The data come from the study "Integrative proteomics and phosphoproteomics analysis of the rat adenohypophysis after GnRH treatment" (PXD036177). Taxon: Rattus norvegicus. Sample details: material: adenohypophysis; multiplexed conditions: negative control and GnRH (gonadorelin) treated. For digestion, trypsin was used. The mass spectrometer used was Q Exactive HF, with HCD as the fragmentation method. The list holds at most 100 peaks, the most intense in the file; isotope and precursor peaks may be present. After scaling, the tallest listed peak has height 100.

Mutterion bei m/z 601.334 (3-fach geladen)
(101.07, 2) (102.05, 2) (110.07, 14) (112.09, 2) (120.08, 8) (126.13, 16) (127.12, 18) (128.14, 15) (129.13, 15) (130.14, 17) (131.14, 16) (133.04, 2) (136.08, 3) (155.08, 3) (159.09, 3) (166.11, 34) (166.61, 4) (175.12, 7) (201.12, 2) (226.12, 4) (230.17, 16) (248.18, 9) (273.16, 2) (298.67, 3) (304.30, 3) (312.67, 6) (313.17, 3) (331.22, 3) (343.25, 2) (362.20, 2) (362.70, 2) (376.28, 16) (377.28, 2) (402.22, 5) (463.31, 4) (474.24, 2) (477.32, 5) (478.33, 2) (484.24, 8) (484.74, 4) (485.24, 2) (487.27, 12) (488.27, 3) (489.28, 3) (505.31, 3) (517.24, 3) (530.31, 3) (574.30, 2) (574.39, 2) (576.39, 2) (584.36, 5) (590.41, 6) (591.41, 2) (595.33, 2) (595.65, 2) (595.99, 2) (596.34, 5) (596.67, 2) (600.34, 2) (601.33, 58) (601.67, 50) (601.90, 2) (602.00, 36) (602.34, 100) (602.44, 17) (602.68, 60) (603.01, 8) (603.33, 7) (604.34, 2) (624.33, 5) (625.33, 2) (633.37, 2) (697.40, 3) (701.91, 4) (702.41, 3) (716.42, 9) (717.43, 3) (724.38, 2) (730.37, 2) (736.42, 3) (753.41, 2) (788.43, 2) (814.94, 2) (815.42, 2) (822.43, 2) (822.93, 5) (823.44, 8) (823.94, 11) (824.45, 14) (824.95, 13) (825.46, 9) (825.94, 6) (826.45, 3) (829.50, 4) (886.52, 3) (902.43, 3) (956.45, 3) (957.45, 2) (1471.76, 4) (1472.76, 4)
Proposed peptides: {"(tmt)-IMELLGQNEVDRR": "99%"}
Modifications: a TMT 6/10/11-plex tag on the N-terminus | Formula: C73[13C]4H133N22[15N]O24S | Theoretical neutral mass: 1800.9719 Da | Bond coverage: 8 of 12 | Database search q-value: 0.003 | Protein: Uridine-cytidine kinase (Uck1, F7EXY3) | Observed mass: 1800.980 Da | Order not fixed by the main ion series: M2-E3, Q7-E9, V10-D11
Annotation:
| m/z | ion |
|---|---|
| 175.12 | y1 |
| 331.22 | y2 |
| 166.11 | y2²⁺ |
| 273.16 | y4²⁺ |
| 730.37 | y12²⁺ |
| 343.25 | b1 |
| 603.33 | b3 |
| 716.42 | b4 |
| 829.50 | b5 |
| 886.52 | b6 |
| 1471.76 | b11 |
| 956.45 | y8-NH3 |
| 595.33 | p-H2O³⁺ |
| 601.33 | p³⁺ |
| 101.07 | imm. Q |
| 102.05 | imm. E |
| 112.09 | imm. R-NH3 |
| 230.17 | tag ion |
| 126.13 | reporter ion |
| 127.12 | reporter ion |
| 128.14 | reporter ion |
| 129.13 | reporter ion |
| 130.14 | reporter ion |
| 131.14 | reporter ion |
| 166.61 | y2²⁺ 13C |
| 601.67 | p³⁺ 13C |
| 602.00 | p³⁺ 13C2 |
| 604.34 | b3 13C |
| 717.43 | b4 13C |
| 957.45 | y8-NH3 13C |
| 1472.76 | b11 13C |